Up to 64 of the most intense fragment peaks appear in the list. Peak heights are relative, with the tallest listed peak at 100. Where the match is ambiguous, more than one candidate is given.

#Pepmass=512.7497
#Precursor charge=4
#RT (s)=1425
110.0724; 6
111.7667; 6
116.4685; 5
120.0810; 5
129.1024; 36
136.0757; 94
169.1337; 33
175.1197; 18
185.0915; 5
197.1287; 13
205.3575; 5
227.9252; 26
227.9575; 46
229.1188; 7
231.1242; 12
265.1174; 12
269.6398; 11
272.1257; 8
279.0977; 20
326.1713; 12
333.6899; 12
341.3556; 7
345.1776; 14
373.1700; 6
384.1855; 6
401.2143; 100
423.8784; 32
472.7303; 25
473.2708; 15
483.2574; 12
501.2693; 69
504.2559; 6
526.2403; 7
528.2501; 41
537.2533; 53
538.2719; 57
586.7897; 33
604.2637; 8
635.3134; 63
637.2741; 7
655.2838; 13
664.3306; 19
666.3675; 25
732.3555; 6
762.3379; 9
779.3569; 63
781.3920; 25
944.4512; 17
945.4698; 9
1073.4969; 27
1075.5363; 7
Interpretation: KTDGVYDPVEYDKHPER
How sure: 99%
Formula: C90H134N24O31; Calculated mass: 2046.9647 Da; Precursor mass error: +2.4 ppm; Backbone bonds with an ion: 12 of 16; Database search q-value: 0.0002; From protein: Alpha-aminoadipic semialdehyde synthase, mitochondrial (Aass, G5AZE2); Location: 274-290; Protein's organism: Heterocephalus glaber; Order not fixed by the main ion series: K1-D3, G4-V5, P15-E16
Peaks accounted for: y3 401.2143; imm(Y) 136.0757; b5 501.2693; y10²⁺ 635.3134; b7 779.3569; y4 538.2719; y8²⁺ 537.2533; y8-H2O²⁺ 528.2501; internal PV-CO 169.1337; y9²⁺ 586.7897; y10³⁺ 423.8784; y8 1073.4969; y5 666.3675; y6 781.3920; y7²⁺ 472.7303; internal YD 279.0977; b6 664.3306; y1 175.1197; y7 944.4512; a5 473.2708; b3 345.1776; internal PV 197.1287; internal PVE 326.1713; y5²⁺ 333.6899; b5-H2O 483.2574; y4²⁺ 269.6398; b7-NH3 762.3379; internal DGV 272.1257; internal PVEYD 604.2637; internal VE 229.1188; internal TDGV 373.1700; b4-H2O 384.1855; internal PVEYDK 732.3555; imm(H) 110.0724

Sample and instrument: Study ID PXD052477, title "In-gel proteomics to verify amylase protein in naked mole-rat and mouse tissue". Species in the dataset: Mus musculus and Heterocephalus glaber. Conditions of this sample: extract: in-gel tryptic digest. Protease: trypsin. These are HCD spectra acquired on Orbitrap Exploris 480.